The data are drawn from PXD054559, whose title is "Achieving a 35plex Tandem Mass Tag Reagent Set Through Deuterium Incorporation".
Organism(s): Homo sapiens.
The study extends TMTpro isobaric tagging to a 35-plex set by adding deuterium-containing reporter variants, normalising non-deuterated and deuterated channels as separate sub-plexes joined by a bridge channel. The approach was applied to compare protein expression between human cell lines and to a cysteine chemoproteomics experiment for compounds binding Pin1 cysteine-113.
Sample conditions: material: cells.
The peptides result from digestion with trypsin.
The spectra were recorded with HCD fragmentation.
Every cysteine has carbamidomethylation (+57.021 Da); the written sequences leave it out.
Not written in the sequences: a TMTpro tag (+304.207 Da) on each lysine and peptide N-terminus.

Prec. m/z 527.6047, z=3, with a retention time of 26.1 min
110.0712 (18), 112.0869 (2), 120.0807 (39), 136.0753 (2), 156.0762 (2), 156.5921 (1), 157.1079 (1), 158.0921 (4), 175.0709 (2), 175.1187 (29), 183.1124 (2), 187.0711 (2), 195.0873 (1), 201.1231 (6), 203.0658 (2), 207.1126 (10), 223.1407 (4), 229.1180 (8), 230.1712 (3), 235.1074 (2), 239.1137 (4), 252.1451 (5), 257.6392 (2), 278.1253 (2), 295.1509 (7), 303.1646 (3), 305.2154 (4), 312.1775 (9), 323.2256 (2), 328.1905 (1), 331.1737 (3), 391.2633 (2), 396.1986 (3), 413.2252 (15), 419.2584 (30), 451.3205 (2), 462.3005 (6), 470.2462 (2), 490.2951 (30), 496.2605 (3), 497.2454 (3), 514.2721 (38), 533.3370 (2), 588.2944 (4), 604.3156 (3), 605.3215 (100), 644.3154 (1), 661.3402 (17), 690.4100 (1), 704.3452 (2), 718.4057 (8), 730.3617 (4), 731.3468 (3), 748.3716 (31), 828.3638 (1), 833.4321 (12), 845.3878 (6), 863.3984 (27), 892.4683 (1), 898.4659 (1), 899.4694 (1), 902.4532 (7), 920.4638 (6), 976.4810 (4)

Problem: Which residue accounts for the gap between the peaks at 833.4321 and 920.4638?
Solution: Taking the difference yields 87.0317, in agreement with serine (S), residue mass 87.0320.

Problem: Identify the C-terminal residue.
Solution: The residue is arginine (R).

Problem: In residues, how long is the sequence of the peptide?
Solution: 11 residues long.

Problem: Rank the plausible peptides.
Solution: NADLDSFTTHR - firm

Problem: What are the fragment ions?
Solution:
605.3215	b3
120.0807	Imm-F
514.2721	y4
748.3716	y6
419.2584	b1
490.2951	b2
175.1187	y1
863.3984	y7
110.0712	Imm-H
661.3402	y5
413.2252	y3
833.4321	b5
207.1126	SF-CO internal
312.1775	y2
718.4057	b4
229.1180	DL internal
295.1509	y2-NH3
902.4532	b6-H2O
201.1231	DL-CO internal
845.3878	y7-H2O
462.3005	a2
920.4638	b6
305.2154	cleaved tag
158.0921	y1-NH3
588.2944	b3-NH3
976.4810	y8
730.3617	y6-H2O
239.1137	TH internal
497.2454	y4-NH3
396.1986	y3-NH3
731.3468	y6-NH3
331.1737	y5²⁺
496.2605	y4-H2O
175.0709	DS-CO internal
187.0711	AD internal
257.6392	y4²⁺
391.2633	a1
203.0658	DS internal
112.0869	Imm-R-NH3
235.1074	SF internal
644.3154	y5-NH3
690.4100	a4
892.4683	a6
156.5921	y2²⁺
157.1079	y1-H2O

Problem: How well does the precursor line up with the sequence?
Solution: Since the calculated m/z is 527.6045, the error works out to +0.5 ppm.